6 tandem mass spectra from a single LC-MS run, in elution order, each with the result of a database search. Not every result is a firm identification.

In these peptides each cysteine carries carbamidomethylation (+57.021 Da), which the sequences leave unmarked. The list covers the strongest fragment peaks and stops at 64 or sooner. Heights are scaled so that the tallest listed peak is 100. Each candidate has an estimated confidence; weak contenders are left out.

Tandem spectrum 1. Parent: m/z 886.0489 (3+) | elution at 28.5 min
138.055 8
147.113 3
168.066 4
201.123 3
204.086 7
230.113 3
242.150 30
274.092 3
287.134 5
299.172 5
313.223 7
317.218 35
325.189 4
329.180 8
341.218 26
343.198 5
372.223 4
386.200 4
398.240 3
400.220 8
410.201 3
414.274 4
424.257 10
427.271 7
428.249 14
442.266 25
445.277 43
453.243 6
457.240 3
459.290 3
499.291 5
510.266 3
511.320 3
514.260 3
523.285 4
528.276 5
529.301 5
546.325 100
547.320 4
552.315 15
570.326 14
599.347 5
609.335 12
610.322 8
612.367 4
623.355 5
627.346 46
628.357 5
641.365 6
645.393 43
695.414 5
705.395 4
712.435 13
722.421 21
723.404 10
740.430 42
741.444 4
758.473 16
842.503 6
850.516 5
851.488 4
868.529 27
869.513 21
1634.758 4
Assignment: unassigned

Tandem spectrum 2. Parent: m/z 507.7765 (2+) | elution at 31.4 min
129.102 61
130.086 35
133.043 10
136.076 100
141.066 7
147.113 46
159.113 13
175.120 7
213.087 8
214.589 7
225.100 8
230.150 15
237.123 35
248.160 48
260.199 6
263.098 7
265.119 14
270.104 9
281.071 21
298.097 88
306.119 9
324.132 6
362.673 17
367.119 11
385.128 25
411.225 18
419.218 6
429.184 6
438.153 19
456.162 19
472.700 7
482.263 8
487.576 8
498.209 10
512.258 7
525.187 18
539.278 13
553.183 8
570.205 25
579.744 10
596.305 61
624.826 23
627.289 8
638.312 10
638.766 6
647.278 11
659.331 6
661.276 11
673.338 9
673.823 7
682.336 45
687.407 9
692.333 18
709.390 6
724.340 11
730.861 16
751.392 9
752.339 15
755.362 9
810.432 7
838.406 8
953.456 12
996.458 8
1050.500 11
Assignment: unknown

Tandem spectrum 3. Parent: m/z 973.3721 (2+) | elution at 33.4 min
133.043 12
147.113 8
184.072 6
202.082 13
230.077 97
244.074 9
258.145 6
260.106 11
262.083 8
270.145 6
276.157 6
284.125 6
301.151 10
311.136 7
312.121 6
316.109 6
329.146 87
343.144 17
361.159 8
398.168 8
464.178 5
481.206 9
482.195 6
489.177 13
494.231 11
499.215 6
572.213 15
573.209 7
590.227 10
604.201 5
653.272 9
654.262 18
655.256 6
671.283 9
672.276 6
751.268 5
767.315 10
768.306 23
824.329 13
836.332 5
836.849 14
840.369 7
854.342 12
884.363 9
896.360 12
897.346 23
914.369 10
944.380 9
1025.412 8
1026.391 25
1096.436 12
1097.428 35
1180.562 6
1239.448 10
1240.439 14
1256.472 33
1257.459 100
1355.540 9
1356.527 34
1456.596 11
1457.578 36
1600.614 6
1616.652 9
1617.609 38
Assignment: not identified
Several fragments fit a peptide of similar m/z: NDVCTVCAEENCSMQK (2+), giving y_1 147.113, b_2 230.077, b_3 329.146, b_4 489.177, b_5 590.227, y_5 653.272, y_6 767.315, y_7 896.360, y_9 1096.436, y_10 1256.472, y_11 1355.540, y_12 1456.596

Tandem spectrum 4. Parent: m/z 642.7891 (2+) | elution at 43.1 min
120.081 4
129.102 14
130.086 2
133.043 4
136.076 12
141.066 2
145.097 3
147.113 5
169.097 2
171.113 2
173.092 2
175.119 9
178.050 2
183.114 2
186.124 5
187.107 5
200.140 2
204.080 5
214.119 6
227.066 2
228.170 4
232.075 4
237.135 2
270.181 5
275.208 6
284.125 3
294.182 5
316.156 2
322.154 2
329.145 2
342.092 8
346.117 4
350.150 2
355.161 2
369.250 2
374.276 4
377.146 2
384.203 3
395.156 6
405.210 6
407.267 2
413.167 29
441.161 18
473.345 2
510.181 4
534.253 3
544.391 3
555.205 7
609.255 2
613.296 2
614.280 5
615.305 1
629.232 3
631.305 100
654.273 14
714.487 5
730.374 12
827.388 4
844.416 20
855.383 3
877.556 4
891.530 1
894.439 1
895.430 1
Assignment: not identified

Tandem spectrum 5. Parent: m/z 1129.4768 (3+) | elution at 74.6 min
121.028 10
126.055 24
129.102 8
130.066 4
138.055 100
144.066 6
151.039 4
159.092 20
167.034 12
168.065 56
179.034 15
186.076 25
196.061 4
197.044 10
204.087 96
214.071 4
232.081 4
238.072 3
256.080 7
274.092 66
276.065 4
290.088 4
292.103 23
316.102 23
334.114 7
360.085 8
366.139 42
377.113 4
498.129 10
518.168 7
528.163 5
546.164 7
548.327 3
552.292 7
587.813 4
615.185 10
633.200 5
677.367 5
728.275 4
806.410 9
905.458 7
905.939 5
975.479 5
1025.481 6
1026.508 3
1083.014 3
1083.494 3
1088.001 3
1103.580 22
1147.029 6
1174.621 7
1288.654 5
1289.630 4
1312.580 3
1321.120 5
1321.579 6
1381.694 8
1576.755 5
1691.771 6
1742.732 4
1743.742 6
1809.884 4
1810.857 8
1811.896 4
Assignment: no reliable match

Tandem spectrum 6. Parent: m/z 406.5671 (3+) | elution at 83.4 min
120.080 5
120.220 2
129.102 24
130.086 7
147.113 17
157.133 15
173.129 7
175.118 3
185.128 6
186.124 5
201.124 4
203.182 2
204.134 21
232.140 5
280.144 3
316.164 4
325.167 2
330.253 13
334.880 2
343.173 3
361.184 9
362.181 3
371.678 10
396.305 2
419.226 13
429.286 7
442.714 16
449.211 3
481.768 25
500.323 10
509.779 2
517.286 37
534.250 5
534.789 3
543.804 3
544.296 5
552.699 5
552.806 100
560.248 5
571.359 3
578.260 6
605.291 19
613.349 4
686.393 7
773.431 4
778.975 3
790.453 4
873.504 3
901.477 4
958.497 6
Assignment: no confident match

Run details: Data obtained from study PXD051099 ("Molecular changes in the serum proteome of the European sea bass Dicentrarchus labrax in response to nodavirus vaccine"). Origin (species): Dicentrarchus labrax. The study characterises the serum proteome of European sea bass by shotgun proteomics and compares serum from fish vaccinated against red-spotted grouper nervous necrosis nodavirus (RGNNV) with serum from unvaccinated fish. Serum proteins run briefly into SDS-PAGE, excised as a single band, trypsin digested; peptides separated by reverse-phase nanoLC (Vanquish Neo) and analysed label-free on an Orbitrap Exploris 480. Sample details: material: blood serum. Peptides were produced with trypsin as the protease. Data were collected on Orbitrap Exploris 480.